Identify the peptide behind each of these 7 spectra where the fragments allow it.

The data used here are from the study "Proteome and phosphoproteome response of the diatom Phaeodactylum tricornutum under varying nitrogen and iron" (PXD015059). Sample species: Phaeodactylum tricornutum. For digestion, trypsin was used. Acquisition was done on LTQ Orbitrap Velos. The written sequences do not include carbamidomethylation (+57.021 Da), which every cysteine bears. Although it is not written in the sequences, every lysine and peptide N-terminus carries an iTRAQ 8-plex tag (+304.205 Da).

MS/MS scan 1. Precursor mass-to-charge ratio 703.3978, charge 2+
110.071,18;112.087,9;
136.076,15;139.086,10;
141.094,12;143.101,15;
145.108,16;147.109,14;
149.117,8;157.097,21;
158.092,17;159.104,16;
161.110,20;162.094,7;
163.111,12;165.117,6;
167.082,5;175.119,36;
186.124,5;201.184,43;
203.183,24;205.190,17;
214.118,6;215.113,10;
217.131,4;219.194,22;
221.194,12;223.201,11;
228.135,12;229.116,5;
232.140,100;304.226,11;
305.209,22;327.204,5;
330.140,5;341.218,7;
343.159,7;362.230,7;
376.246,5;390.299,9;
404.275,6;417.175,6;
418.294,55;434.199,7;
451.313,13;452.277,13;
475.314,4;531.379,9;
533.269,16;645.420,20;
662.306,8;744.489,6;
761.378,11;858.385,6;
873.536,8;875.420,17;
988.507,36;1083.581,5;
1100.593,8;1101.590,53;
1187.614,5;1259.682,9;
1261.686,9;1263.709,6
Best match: LLNVEVSN[+0.9840]GR - 99%
Fragment ions:
- 112.09: R-NH3 immonium
- 158.09: y1-NH3
- 175.12: y1
- 186.12: internal NV-CO
- 214.12: internal NV
- 215.11: y2-NH3
- 228.14: internal LN
- 229.12: internal VE
- 232.14: y2
- 327.20: internal LNV
- 330.14: y3-NH3
- 343.16: internal NVE
- 390.30: a1
- 417.18: y4-NH3
- 418.29: b1
- 434.20: y4
- 531.38: b2
- 533.27: y5
- 645.42: b3
- 662.31: y6
- 744.49: b4
- 761.38: y7
- 858.39: y8-NH3
- 873.54: b5
- 875.42: y8
- 988.51: y9

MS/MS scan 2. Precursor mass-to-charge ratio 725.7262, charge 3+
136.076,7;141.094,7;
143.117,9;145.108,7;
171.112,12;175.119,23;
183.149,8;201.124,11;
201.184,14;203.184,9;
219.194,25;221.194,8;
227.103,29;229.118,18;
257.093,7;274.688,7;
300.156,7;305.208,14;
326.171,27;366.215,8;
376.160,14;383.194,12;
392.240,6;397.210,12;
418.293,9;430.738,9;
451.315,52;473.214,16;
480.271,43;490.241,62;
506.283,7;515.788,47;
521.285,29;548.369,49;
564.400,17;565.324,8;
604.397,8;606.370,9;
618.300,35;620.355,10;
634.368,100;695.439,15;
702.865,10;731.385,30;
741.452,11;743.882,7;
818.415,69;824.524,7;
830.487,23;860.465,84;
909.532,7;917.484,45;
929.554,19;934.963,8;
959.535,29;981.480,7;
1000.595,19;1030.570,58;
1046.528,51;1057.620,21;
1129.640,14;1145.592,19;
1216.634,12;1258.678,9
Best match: SEIPEVAVEVSLQPW[+31.9898]R - 90%
Fragment ions:
- 143.12: internal VA-CO
- 171.11: internal VA
- 175.12: y1
- 201.12: internal SL
- 227.10: internal PE
- 229.12: internal EV
- 300.16: internal EVA
- 326.17: internal PEV
- 376.16: y2-NH3
- 392.24: b1
- 397.21: internal PEVA
- 473.21: y3-NH3
- 490.24: y3
- 521.29: b2
- 606.37: a3
- 618.30: y4
- 634.37: b3
- 731.39: y5
- 818.42: y6
- 860.47: b5
- 917.48: y7
- 959.54: b6
- 1030.57: b7
- 1046.53: y8
- 1129.64: b8
- 1145.59: y9
- 1216.63: y10
- 1258.68: b9

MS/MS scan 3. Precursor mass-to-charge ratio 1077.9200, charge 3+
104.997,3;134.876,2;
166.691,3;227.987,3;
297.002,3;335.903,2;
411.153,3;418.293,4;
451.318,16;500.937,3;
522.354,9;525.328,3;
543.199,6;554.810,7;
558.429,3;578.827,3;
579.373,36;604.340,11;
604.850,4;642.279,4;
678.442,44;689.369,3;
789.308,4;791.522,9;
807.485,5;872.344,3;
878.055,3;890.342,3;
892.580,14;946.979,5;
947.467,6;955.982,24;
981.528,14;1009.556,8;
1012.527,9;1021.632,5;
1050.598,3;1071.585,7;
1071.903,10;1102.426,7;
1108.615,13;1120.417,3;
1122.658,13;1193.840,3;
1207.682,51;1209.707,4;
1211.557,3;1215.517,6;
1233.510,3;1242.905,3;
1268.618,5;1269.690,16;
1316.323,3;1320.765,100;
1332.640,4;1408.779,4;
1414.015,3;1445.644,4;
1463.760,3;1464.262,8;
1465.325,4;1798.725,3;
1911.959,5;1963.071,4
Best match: LFEISDVVLPDSENVM[+15.9949]TETIVGAK at M+1 - 99%
Fragment ions:
- 418.29: b1
- 451.32: y1
- 522.35: y2
- 543.20: internal PDSEN
- 579.37: y3
- 678.44: y4
- 791.52: y5
- 807.49: b4
- 892.58: y6
- 946.98: y15-H2O++
- 947.47: y15-NH3++
- 955.98: y15++
- 1009.56: b6
- 1012.53: y16++
- 1021.63: y7
- 1071.59: precursor-H2O+++
- 1071.90: precursor-NH3+++
- 1108.62: b7
- 1122.66: y8
- 1207.68: b8
- 1269.69: y9
- 1320.77: b9

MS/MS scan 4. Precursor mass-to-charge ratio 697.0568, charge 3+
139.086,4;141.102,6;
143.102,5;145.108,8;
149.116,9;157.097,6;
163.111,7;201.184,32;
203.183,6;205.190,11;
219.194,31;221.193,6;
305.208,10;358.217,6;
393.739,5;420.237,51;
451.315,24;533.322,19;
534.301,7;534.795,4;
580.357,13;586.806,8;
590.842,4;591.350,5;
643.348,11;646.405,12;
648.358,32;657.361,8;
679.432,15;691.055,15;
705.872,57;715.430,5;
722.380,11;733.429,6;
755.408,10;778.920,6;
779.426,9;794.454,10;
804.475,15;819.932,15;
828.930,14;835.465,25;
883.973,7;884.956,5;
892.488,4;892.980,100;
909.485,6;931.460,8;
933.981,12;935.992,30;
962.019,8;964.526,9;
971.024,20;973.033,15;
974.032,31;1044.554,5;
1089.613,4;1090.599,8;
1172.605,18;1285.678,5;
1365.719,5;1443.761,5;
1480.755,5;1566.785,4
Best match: DILSAIGALDDVEK with a sodium ion in place of a proton (+21.982 Da) (unlocalised) - 90%
Fragment ions:
- 420.24: b1
- 451.32: y1
- 533.32: b2
- 580.36: y2
- 586.81: y8++
- 643.35: y9++
- 646.41: b3
- 679.43: y3
- 691.06: precursor-H2O+++
- 715.43: b4-H2O
- 722.38: y11++
- 733.43: b4
- 778.92: y12++
- 779.43: y12++ 13C
- 794.45: y4
- 804.48: b5
- 835.47: y13++
- 931.46: y5
- 1044.55: y6
- 1172.61: y8
- 1285.68: y9
- 1443.76: y11

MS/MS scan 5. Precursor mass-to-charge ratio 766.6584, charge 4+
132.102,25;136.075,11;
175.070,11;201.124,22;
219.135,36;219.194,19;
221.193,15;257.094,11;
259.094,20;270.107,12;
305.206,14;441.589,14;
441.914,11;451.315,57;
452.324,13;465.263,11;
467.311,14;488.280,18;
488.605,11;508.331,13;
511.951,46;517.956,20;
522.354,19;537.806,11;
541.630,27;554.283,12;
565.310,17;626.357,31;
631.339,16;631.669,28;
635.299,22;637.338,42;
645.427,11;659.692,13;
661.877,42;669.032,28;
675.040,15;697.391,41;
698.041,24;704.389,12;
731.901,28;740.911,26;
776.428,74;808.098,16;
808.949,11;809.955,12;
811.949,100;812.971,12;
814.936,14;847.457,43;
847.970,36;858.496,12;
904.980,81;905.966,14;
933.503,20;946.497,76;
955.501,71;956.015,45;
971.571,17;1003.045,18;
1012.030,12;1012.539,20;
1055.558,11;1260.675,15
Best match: QKDQ[+0.9840]AAAASAAADTISTLDAFTSSL - 70%; Q[+0.9840]KDQAAAASAAADTISTLDAFTSSL - 25%
Fragment ions (top candidate):
- 132.10: y1
- 175.07: internal SS
- 201.12: y2-H2O
- 219.14: y2
- 554.28: y5
- 626.36: b6++
- 661.88: b7++
- 697.39: b8++
- 731.90: b9-H2O++
- 740.91: b9++
- 776.43: b10++
- 811.95: b11++
- 847.46: b12++
- 904.98: b13++
- 946.50: b14-H2O++
- 955.50: b14++
- 1003.05: b15-H2O++
- 1055.56: b16++

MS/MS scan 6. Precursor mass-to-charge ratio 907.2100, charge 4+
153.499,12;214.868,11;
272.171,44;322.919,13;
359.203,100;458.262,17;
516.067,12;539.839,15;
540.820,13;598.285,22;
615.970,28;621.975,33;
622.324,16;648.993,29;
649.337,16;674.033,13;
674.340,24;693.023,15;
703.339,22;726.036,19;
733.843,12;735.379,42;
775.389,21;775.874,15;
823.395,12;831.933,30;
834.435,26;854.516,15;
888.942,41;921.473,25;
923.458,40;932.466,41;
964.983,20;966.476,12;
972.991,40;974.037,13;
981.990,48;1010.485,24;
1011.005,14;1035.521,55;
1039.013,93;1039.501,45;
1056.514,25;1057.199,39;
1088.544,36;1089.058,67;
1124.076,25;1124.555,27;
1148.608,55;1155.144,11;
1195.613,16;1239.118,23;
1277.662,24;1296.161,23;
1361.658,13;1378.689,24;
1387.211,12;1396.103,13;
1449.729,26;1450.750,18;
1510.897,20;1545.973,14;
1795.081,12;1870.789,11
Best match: AAEYM[+15.9949]THAPLGSLNSVGGVATEINSVNYVSPR at M+1 - 98%
Fragment ions:
- 272.17: y2
- 359.20: y3
- 598.29: b8++
- 735.38: y6
- 775.39: b12++
- 831.93: b13++
- 834.44: y7
- 888.94: b14++
- 921.47: y8
- 923.46: b15-H2O++
- 932.47: b15++
- 972.99: b16-H2O++
- 981.99: b16++
- 1035.52: y9
- 1039.01: b18++
- 1088.54: b19++
- 1124.08: b20++
- 1124.56: b7
- 1148.61: y10
- 1239.12: b22++
- 1277.66: y11
- 1361.66: y12-NH3
- 1378.69: y12
- 1387.21: b25-H2O++
- 1449.73: y13

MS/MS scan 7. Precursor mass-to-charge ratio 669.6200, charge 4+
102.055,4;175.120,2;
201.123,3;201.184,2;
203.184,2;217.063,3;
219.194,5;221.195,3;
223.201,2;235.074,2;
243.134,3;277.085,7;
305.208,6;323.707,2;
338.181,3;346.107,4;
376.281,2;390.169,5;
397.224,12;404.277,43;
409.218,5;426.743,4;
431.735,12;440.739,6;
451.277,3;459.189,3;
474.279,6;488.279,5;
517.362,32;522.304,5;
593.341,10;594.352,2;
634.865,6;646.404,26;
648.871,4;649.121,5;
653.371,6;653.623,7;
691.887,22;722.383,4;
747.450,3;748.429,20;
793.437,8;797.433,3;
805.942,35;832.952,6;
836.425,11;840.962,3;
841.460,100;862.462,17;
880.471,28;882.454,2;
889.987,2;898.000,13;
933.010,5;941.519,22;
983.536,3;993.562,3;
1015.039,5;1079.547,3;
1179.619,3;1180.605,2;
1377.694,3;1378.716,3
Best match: VIEM[+15.9949]SLADLNKNEALAYR at M+1 - 99%
Fragment ions:
- 102.06: E immonium
- 175.12: y1
- 201.12: internal SL
- 217.06: internal M[+15.9949]S-H2O
- 235.07: internal M[+15.9949]S
- 243.13: internal IE
- 277.09: internal EM[+15.9949]
- 338.18: y2
- 376.28: a1
- 390.17: internal IEM[+15.9949]
- 404.28: b1
- 409.22: y3
- 517.36: b2
- 522.30: y4
- 593.34: y5
- 634.87: y8++
- 646.40: b3
- 653.37: precursor-CH4SO++++
- 653.62: precursor-CH4SO++++ 13C
- 691.89: y9++
- 722.38: y6
- 748.43: y10++
- 793.44: b4
- 797.43: y11-NH3++
- 805.94: y11++
- 832.95: y12-NH3++
- 836.43: y7
- 841.46: y12++
- 862.46: b5-H2O
- 880.47: b5
- 898.00: y13++
- 933.01: y14-NH3++
- 941.52: y14++
- 993.56: b6
- 1015.04: y15++
- 1079.55: y16++
- 1179.62: b8